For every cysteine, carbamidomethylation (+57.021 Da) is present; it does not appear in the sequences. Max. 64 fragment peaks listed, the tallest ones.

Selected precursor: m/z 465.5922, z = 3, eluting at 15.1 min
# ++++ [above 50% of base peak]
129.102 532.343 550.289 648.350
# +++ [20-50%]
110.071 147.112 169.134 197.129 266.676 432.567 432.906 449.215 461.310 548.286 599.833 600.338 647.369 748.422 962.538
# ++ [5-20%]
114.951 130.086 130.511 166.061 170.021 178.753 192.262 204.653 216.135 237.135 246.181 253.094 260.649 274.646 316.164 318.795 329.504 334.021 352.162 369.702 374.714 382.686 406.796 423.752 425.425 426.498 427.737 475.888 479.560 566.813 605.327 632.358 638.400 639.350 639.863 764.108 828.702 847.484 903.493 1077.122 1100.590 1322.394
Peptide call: VPVHDVTDASKVK (99%)
Monoisotopic mass: 1393.7565 Da
Matched intensity: 65%
Backbone bonds with an ion: 10 of 12
Precursor neutral mass: 1393.755 Da
Order taken from the database: H4-D5, S10-K11
Annotation: 110.071 imm. H; 129.102 y1-H2O; 130.086 y1-NH3; 147.112 y1; 169.134 a2; 197.129 b2; 216.135 internal SK; 237.135 internal VH; 246.181 y2; 253.094 internal HD; 266.676 y5²⁺; 274.646 b5²⁺; 352.162 internal VHD; 374.714 y7²⁺; 449.215 internal PVHD; 461.310 y4; 532.343 y5; 548.286 b5; 550.289 y10²⁺; 599.833 y11²⁺; 600.338 y11²⁺ iso1; 639.350 y12-H2O²⁺; 647.369 y6; 648.350 y12²⁺; 748.422 y7; 847.484 y8

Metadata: This one is from Homo sapiens. The proteins were cleaved with trypsin. The fragments were produced by HCD.